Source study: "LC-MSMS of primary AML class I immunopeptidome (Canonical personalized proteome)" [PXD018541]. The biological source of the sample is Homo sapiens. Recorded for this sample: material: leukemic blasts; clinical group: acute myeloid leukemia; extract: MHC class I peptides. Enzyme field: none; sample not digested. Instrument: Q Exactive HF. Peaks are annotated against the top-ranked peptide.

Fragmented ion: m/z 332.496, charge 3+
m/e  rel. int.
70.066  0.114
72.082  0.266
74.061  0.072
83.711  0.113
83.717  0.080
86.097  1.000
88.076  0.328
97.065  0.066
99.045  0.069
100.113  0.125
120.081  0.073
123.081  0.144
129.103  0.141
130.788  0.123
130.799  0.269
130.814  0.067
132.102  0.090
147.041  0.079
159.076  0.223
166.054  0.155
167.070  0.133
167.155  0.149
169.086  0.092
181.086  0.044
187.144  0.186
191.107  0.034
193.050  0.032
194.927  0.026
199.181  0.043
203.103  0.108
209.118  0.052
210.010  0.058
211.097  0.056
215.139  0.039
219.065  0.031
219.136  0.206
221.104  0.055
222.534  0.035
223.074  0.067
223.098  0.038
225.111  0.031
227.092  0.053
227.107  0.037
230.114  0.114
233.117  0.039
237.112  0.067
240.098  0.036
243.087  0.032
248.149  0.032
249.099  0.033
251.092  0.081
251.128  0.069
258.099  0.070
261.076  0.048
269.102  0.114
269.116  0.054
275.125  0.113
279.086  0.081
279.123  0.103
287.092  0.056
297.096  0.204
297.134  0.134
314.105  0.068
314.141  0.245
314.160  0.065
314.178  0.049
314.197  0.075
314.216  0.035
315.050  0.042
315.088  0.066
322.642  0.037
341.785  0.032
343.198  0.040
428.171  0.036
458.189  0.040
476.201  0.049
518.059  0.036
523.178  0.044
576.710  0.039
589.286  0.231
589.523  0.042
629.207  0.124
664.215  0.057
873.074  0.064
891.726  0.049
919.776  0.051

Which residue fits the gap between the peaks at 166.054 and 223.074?
Delta = 57.020; match: glycine (G) (residue mass 57.021).

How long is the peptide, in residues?
9 residues in total.

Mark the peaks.
166.054 (y_1), 223.074 (y_2), 275.125 (b_2), 476.201 (b_4), 589.286 (b_5), 159.076 (y_2-CH4SO), 230.114 (y_3-CH4SO), 343.198 (y_4-CH4SO), 458.189 (b_4-H2O), 86.097 (L/I immonium)

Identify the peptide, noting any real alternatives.
HHSNLIAGM(ox)
Reliability: 99%

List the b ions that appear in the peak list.
b2, b4 and b5.

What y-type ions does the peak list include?
y1 and y2.

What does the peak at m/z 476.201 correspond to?
The peak at m/z 476.201 is the ion b_4, which here means the first 4 residues (HHSN), charge 1+.

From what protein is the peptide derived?
Long-chain-fatty-acid--CoA ligase 4 (ACSL4, O60488), residues 291 to 299.